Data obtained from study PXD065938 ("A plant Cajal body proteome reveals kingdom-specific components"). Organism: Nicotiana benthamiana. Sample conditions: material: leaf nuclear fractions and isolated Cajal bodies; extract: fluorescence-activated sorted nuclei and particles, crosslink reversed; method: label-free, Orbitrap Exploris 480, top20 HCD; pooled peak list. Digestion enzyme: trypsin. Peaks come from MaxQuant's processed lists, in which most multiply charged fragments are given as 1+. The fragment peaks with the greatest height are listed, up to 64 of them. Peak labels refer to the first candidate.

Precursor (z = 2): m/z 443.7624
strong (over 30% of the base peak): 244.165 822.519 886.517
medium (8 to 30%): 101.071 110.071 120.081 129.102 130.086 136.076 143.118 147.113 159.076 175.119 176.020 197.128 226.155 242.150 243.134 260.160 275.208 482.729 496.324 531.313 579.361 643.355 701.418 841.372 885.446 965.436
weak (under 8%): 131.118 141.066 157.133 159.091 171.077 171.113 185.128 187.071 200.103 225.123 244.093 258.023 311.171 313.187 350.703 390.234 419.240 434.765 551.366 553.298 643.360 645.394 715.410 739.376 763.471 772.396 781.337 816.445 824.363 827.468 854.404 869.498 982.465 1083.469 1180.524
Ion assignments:
  129.102 y1-18
  130.086 y1-17
  147.113 y1
  226.155 y2-18
  244.165 y2
  434.765 prec-18(2+)
  496.324 b4
  579.361 b5-64
  643.360 b5
  886.517 prec
ID: [+26.0157]-RVTIM[+15.9949]PK
Match confidence: 0.30
Observed mass: 885.510 Da